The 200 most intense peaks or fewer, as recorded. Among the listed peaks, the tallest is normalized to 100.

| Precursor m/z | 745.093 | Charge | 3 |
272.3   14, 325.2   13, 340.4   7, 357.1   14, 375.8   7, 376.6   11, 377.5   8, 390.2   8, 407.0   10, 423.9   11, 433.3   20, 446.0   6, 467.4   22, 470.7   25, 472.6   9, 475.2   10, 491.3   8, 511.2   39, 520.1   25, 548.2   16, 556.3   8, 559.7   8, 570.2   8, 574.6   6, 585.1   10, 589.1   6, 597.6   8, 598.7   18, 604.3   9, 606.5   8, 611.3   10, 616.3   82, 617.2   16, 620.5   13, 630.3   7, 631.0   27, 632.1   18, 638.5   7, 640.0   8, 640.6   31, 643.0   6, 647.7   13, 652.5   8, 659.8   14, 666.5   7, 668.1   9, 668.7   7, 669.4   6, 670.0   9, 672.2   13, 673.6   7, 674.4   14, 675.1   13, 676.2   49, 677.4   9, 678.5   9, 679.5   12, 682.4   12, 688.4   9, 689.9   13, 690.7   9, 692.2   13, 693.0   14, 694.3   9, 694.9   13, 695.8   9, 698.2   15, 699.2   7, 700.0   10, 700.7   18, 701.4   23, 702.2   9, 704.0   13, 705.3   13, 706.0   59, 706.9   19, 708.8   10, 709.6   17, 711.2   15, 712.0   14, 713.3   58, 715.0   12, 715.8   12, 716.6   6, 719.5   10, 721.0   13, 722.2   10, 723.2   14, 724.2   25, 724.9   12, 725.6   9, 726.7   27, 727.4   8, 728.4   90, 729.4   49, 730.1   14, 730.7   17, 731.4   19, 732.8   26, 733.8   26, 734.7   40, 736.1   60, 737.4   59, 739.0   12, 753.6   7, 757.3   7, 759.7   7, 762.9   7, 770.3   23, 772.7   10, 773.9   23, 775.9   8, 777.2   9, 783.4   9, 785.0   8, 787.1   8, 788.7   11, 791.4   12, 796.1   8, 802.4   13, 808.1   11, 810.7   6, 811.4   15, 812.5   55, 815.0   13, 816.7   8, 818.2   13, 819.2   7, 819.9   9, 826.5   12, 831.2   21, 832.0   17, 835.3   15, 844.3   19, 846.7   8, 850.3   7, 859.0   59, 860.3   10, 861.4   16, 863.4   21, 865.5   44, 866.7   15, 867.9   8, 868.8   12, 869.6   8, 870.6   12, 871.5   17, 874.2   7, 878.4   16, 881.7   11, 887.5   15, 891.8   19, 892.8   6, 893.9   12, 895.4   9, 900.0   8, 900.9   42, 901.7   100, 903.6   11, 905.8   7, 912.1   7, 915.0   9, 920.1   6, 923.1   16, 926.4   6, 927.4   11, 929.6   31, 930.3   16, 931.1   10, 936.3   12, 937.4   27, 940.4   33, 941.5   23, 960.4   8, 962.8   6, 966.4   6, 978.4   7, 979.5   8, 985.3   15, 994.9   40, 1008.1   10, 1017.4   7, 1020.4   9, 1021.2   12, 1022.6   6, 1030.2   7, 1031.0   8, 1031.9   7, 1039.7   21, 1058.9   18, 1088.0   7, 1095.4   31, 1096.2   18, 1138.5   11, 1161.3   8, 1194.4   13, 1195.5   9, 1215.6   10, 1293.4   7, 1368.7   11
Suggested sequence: [+229.1629]-C[+57.0215]LLPVQVVTEHPLELTR
Estimated probability: 99%
Modified residues: a TMT 6/10/11-plex tag on the N-terminus and carbamidomethylation on C1 | Formula: C97[13C]4H170N25[15N]O28S | Theoretical neutral mass: 2232.2503 Da | Matched intensity: 20% | Cleavages seen: 12 of 16 | Protein match: Protocadherin gamma-C5 (Pcdhgc5, Q91XW9) | Taxon: Mus musculus | Neutral mass: 2232.257 Da | Termini: one end was not made by the enzyme | Residues the ladder does not order: P12-L13, E14-L15
Annotation: 728.4 y6 | 865.5 y7 | 1095.4 y9 | 548.2 y9^2 | 390.2 b1 | 616.3 b3 | 713.3 b4 | 812.5 b5 | 940.4 b6 | 1138.5 b8 | 620.5 b9^2 | 1368.7 b10 | 753.6 b11^2 | 859.0 b13^2 | 979.5 b15^2 | 1030.2 b16^2 | 1022.6 b7-NH3 | 617.2 b3 13C | 729.4 y6 13C | 941.5 b6 13C | 1096.2 y9 13C

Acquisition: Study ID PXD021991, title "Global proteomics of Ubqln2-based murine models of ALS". Species listed for the study: Homo sapiens and Mus musculus. Sample details: material: hippocampus; tmt channels: Ubqln2 knockout and wild type littermates mixed; method: TMT10-plex SPS-MS3, Orbitrap Fusion; fraction: 1. Peptides were produced with trypsin as the protease. Frag. method: CID. Fragment masses are of low resolution, good to about 0.5 m/z.